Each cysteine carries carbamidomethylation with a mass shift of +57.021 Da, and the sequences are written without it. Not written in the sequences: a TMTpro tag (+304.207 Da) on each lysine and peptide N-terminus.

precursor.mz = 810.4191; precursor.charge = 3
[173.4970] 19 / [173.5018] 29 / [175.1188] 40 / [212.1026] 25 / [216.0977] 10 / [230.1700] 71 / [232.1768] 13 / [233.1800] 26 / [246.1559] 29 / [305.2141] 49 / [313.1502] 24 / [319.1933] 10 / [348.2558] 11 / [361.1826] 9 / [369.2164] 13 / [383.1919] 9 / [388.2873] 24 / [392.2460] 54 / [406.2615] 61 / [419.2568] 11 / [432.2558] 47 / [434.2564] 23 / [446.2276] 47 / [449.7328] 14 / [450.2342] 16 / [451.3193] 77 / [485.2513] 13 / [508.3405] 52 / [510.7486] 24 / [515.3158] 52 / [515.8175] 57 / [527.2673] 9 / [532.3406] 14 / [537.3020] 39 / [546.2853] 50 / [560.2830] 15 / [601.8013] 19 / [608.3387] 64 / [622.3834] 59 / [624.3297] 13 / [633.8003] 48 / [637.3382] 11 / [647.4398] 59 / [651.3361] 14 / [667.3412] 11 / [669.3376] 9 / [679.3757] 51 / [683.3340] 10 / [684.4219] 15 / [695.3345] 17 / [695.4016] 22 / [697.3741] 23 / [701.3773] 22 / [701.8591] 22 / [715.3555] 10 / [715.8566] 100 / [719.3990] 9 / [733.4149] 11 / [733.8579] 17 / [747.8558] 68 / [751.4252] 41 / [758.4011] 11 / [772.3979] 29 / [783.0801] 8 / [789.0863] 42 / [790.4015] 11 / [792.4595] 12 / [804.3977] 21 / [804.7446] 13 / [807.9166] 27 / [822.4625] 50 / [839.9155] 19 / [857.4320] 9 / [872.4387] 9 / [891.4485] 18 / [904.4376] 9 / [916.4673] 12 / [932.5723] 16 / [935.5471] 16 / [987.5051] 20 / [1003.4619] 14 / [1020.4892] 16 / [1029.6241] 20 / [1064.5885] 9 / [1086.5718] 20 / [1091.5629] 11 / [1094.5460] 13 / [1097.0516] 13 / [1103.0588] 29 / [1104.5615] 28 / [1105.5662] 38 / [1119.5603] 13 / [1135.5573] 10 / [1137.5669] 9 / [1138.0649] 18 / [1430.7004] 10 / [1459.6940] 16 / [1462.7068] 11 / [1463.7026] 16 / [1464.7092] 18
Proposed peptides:
1. EERGDEVM(ox)VELAENGK: 99%
Calculated mass: 2428.2401 Da
Error: -1.9 ppm
Matched intensity: 34%
Backbone bonds with an ion: 13 of 15
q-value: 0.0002
Protein: Myosin-10 (Myh10, Q9JLT0)
Species: Rattus norvegicus
Observed mass: 2428.235 Da
Fragment assignments: 305.2141 (whole tag) | 406.2615 (a(1)) | 434.2564 (b(1)) | 446.2276 (b(5)(2+)) | 451.3193 (y(1)) | 508.3405 (y(2)) | 510.7486 (b(6)(2+)) | 560.2830 (b(7)(2+)) | 622.3834 (y(3)) | 633.8003 (b(8)(2+)) | 683.3340 (b(9)(2+)) | 719.3990 (b(3)) | 733.4149 (y(4)-H2O) | 747.8558 (b(10)(2+)) | 751.4252 (y(4)) | 789.0863 (p-CH4SO(3+)) | 804.3977 (b(11)(2+)) | 804.7446 (p-NH3(3+)) | 822.4625 (y(5)) | 839.9155 (b(12)(2+)) | 891.4485 (b(5)) | 904.4376 (b(13)(2+)) | 935.5471 (y(6)) | 1003.4619 (b(6)-NH3) | 1020.4892 (b(6)) | 1064.5885 (y(7)) | 1091.5629 (a(7)) | 1119.5603 (b(7)) | 1430.7004 (b(10)-CH4SO)
Probably co-isolated: SPPDQSAVPNTPPSTPVK [z=3] - 647.4398 (y(3)) | 701.3773 (b(4)) | 916.4673 (b(6)) | 932.5723 (y(6)) | 987.5051 (b(7)) | 1029.6241 (y(7)) | 1086.5718 (b(8))

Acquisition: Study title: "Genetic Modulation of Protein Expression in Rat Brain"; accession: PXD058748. Source species: Rattus norvegicus. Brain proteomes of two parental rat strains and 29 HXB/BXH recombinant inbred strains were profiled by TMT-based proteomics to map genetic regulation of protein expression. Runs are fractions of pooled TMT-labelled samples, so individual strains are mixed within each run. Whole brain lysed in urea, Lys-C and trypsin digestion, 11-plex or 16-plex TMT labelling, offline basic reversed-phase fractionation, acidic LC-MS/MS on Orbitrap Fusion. Experimental condition: material: whole brain. The protein sample was treated with trypsin for digestion. Peptides were fragmented with HCD and the spectra were recorded on Orbitrap Fusion.